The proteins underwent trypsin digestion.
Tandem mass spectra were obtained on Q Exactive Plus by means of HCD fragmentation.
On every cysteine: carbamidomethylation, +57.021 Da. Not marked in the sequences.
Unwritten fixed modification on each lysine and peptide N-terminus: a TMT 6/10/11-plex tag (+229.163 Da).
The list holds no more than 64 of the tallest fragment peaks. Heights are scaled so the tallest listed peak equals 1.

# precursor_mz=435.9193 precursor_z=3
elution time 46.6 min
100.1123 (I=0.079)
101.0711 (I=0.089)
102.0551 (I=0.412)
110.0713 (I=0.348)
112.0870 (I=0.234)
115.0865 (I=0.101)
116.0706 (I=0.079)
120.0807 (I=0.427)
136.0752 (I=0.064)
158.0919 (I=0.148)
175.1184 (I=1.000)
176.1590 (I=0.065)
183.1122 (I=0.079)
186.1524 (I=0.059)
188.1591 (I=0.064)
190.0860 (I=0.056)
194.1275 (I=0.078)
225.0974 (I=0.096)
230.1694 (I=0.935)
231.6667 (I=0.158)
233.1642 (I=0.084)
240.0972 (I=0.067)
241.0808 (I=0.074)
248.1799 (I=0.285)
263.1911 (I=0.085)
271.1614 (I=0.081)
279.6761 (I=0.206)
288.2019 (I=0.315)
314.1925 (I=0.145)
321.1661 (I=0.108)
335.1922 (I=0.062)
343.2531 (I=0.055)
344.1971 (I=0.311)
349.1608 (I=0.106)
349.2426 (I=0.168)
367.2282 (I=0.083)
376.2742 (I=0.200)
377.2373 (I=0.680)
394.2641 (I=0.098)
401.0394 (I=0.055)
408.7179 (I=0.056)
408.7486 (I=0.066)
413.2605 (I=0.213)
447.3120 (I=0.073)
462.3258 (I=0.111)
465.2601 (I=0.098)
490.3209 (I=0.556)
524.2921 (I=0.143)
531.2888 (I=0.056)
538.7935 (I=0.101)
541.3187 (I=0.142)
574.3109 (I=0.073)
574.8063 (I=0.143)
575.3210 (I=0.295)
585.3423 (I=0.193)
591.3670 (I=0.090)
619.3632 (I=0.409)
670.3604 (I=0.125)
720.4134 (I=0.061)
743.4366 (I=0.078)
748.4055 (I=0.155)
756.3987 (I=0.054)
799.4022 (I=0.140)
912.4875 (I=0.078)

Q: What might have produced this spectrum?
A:
  FIEEQVRR [very high, 99%]

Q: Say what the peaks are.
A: 175.1184 = y1 | 230.1694 = cleaved tag | 377.2373 = b1 | 490.3209 = b2 | 120.0807 = imm. F | 102.0551 = imm. E | 619.3632 = b3 | 344.1971 = y5^2 | 112.0870 = imm. R-17 | 413.2605 = y3-17 | 279.6761 = y4^2 | 349.2426 = a1 | 748.4055 = b4 | 158.0919 = y1-17 | 314.1925 = y2-17 | 541.3187 = y4-17 | 799.4022 = y6-17 | 670.3604 = y5-17 | 462.3258 = a2 | 465.2601 = y7^2 | 591.3670 = a3 | 101.0711 = imm. Q | 271.1614 = y4-17^2 | 912.4875 = y7-17 | 335.1922 = y5-18^2 | 720.4134 = a4 | 408.7179 = y6^2